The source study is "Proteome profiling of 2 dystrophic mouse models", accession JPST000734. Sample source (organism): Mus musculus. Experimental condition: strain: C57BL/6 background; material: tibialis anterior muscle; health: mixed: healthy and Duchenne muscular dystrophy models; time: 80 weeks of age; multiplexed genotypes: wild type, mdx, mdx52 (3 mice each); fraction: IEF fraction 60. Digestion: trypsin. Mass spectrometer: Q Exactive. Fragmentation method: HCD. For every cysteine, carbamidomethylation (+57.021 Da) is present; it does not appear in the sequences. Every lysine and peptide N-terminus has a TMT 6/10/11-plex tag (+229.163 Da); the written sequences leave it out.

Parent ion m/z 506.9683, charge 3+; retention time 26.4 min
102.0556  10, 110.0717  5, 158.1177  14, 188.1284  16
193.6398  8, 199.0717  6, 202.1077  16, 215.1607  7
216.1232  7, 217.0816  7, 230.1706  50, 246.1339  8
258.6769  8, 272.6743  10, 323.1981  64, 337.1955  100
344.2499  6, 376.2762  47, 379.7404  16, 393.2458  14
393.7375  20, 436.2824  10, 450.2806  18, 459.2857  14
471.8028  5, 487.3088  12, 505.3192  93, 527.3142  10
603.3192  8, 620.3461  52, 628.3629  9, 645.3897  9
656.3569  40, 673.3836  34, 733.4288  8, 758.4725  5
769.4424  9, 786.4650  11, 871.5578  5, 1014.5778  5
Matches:
  RASEILN(deam)EK, probability 0.99
Monoisotopic mass: 1517.8819 Da
Bond coverage: 7 of 8
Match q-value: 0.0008
Protein match: Nebulin (Neb, A0A571BF58)
Residues: 969-977
Identified fragments: 102.0556 Imm-E, 193.6398 b1 2+, 199.0717 internal SE-H2O, 217.0816 internal SE, 230.1706 intact tag, 272.6743 b3 2+, 337.1955 b4 2+, 376.2762 y1, 393.7375 b5 2+, 450.2806 b6 2+, 487.3088 y2-H2O, 505.3192 y2, 527.3142 b3-NH3, 603.3192 y3-NH3, 620.3461 y3, 645.3897 a4, 656.3569 b4-NH3, 673.3836 b4, 733.4288 y4, 758.4725 a5, 769.4424 b5-NH3, 786.4650 b5, 1014.5778 b7